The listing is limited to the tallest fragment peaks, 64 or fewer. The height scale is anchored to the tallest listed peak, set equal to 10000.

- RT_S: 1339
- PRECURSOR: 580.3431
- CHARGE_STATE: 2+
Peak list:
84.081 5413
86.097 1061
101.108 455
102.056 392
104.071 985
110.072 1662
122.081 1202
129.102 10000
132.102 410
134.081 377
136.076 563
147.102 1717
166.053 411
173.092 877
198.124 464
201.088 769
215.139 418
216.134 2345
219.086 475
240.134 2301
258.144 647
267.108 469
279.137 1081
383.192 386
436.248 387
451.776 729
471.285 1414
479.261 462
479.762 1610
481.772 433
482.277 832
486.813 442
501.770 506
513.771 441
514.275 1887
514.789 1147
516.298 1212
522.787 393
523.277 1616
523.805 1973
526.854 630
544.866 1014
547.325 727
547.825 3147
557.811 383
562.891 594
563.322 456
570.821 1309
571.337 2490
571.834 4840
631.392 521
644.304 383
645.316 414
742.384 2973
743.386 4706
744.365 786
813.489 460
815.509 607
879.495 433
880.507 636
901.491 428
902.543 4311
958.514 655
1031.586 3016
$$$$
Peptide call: KESALRKQSL (secure)
Mods: none
Molecular formula: C49H90N16O16
Monoisotopic mass: 1158.6721 Da
Protein: Transforming acidic coiled-coil-containing protein 3 (TACC3, Q9Y6A5)
Residues: 550-559
Residues whose order the peaks leave open: A4-L5, R6-K7
What each peak is:
* 84.081 = imm(K-17)
* 86.097 = imm(L/I)
* 101.108 = a1
* 102.056 = imm(E)
* 132.102 = y1
* 240.134 = b2-18
* 258.144 = b2
* 451.776 = y8^2
* 471.285 = b8^2
* 514.789 = b9^2
* 516.298 = y9^2
* 571.337 = precursor-18^2
* 571.834 = precursor-17^2
* 631.392 = y5
* 813.489 = b7
* 815.509 = y7
* 902.543 = y8
* 1031.586 = y9

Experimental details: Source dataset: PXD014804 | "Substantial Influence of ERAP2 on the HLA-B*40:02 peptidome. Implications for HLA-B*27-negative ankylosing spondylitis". organism=Homo sapiens. Conditions of this sample: strain: HMy2.C1R transfected with HLA-B*40:02; material: B lymphoblastoid cells; extract: HLA class I-bound peptides (W6/32 immunoaffinity, acid elution). The spectra come from peptides that were not subjected to protease digestion. MS instrument: Q Exactive | fragmentation: HCD.